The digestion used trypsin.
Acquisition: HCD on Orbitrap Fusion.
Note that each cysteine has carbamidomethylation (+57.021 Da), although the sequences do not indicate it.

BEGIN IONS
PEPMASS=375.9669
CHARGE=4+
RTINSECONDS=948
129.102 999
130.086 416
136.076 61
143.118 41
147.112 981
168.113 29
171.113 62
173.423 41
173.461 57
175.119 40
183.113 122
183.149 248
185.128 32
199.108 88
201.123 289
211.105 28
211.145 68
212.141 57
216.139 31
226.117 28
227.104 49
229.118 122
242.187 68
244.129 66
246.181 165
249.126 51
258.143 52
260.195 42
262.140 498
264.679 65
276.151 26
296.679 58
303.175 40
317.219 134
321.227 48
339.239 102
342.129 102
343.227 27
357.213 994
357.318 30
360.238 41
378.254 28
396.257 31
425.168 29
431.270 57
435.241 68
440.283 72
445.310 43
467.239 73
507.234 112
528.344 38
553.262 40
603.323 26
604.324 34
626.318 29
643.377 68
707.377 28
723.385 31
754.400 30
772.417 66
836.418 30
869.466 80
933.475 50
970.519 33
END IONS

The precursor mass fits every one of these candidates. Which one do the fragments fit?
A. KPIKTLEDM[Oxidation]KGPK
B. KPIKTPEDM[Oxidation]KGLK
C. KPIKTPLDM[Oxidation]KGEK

B = KPIKTPEDM[Oxidation]KGLK. b and y ions matched: 4 for A, 10 for B and 6 for C.

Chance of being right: 99%
Matched peaks: 129.102 = y1-H2O | 130.086 = y1-NH3 | 147.112 = y1 | 242.187 = y2-H2O | 260.195 = y2 | 264.679 = y5-CH4SO++ | 296.679 = y5++ | 317.219 = y3 | 321.227 = b3-H2O | 339.239 = b3 | 342.129 = PED internal | 435.241 = y8-CH4SO++ | 440.283 = PIKT internal | 445.310 = y4 | 467.239 = y8++ | 643.377 = y6-CH4SO | 707.377 = y6 | 772.417 = y7-CH4SO | 836.418 = y7 | 933.475 = y8 | 970.519 = y9-CH4SO